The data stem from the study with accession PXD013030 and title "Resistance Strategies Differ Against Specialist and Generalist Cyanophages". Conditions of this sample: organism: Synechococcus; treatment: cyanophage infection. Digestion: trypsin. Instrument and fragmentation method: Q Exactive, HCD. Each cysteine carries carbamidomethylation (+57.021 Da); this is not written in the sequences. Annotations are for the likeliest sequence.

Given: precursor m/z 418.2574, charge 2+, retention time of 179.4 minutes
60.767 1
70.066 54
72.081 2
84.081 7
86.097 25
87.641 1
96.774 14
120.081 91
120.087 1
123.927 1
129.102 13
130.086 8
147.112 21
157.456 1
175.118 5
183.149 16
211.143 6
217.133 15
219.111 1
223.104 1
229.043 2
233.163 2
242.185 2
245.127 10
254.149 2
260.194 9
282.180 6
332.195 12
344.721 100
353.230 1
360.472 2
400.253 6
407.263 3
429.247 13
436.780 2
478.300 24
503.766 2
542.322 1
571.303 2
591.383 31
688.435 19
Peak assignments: immonium P = 70.066, immonium K-NH3 = 84.081, immonium L/I = 86.097, immonium F = 120.081, y1-H2O = 129.102, y1-NH3 = 130.086, y1 = 147.112, int. PI-CO = 183.149, int. PI = 211.143, a2 = 217.133, int. AF = 219.111, y2-H2O = 242.185, b2 = 245.127, y2 = 260.194, int. PIA = 282.180, int. IAF = 332.195, y6++ = 344.721, y3 = 407.263, b4 = 429.247, y4 = 478.300, y5 = 591.383, y6 = 688.435
Best match: FPIAFIK
Reliability: confident
Modifications: none
Formula: C44H66N8O8
Calculated mass: 834.5004 Da
Error: -0.1 ppm
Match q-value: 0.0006